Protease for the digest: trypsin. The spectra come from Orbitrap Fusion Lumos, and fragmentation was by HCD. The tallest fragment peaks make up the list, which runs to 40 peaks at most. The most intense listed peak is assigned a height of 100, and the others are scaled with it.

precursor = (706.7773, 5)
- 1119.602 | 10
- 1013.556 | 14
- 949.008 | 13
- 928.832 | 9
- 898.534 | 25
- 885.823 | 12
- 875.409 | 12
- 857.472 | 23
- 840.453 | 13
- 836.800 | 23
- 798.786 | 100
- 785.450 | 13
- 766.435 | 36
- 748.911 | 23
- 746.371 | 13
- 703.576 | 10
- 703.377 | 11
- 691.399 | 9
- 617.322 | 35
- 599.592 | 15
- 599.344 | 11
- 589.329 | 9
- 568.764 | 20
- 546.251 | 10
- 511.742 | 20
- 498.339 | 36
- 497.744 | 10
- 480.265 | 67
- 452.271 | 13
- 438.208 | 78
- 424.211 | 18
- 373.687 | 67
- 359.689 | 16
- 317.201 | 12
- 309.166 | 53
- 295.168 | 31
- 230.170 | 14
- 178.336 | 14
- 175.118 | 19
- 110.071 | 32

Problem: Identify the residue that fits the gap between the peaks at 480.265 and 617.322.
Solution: The gap amounts to 137.057; the matching residue is histidine (H) at residue mass 137.059.

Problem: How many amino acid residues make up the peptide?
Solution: 24 amino acid residues.

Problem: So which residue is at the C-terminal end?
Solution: R (arginine).

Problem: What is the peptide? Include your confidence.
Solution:
1. (+229.16)-SYHEEFNPPK(+229.16)EPMK(+229.16)DDITGEPLIR | 0.99

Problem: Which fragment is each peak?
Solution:
* 110.07 = Imm-H
* 175.12 = y_1
* 230.17 = cleaved tag
* 309.17 = b_3++
* 317.20 = b_1
* 373.69 = b_4++
* 438.21 = b_5++
* 452.27 = a_2
* 480.27 = b_2
* 498.34 = y_4
* 511.74 = b_6++
* 568.76 = b_7++
* 589.33 = a_3
* 617.32 = b_3
* 703.38 = parent-NH3^5
* 703.58 = parent-NH3^5 M+1
* 746.37 = b_4
* 766.44 = y_16+++
* 785.45 = y_7
* 798.79 = y_17+++
* 836.80 = y_18+++
* 857.47 = y_13++
* 875.41 = b_5
* 885.82 = y_19+++
* 898.53 = y_8
* 928.83 = y_20+++
* 1013.56 = y_9

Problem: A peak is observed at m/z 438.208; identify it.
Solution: The signal at m/z 438.208 is annotated b_5++: the first 5 residues (SYHEE), charge 2+.

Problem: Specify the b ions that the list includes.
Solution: b1, b2, b3, b4, b5, b6 and b7.

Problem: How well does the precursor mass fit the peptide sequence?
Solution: A theoretical m/z of 706.7779 puts the error at -0.9 ppm.